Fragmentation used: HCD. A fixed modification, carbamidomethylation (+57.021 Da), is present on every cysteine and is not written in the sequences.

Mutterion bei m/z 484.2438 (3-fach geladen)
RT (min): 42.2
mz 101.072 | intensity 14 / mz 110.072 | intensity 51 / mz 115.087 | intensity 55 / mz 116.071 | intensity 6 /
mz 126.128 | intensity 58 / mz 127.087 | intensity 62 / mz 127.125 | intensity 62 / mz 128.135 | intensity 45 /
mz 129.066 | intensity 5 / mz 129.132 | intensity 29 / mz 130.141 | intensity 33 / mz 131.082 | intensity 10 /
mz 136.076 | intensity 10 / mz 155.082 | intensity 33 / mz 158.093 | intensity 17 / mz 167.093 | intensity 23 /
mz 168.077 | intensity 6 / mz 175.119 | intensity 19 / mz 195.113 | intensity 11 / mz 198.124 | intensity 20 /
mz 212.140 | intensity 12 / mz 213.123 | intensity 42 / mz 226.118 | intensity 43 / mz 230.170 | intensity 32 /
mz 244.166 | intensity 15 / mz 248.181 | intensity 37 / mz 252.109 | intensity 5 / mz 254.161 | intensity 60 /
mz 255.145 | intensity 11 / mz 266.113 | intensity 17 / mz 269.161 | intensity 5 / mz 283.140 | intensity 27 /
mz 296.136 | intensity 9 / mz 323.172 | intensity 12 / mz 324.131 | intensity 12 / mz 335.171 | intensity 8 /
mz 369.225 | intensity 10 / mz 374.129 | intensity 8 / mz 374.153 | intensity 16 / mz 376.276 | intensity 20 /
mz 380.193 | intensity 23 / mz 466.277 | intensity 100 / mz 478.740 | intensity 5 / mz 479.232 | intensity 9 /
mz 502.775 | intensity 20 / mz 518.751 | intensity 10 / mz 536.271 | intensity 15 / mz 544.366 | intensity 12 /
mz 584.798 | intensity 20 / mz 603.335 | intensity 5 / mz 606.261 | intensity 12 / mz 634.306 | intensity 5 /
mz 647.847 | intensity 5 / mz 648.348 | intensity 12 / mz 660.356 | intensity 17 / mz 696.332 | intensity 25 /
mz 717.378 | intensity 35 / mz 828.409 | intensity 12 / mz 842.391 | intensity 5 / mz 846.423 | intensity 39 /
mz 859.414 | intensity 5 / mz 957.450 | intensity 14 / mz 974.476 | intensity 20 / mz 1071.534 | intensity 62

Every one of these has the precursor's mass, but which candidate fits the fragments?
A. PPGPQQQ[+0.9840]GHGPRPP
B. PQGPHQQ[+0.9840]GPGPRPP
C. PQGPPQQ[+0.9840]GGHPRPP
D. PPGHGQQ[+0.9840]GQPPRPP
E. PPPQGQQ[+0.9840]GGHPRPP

Candidate C.

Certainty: 98%
Annotation: imm. Q 101.072; imm. H 110.072; y(1) 116.071; GP-CO internal 127.087; GP internal 155.082; y(2)-H2O 195.113; a(2) 198.124; y(2) 213.123; b(2) 226.118; GGH internal 252.109; PR internal 254.161; a(3) 255.145; b(3)-NH3 266.113; b(3) 283.140; PPQ internal 323.172; y(3) 369.225; b(4) 380.193; y(4) 466.277; y(9)-NH3(2+) 479.232; y(10)(2+) 536.271; y(11)(2+) 584.798; y(5) 603.335; PQQ[+0.9840]GGH internal 606.261; y(6) 660.356; y(7) 717.378; y(8) 846.423; y(9)-NH3 957.450; y(9) 974.476; y(10) 1071.534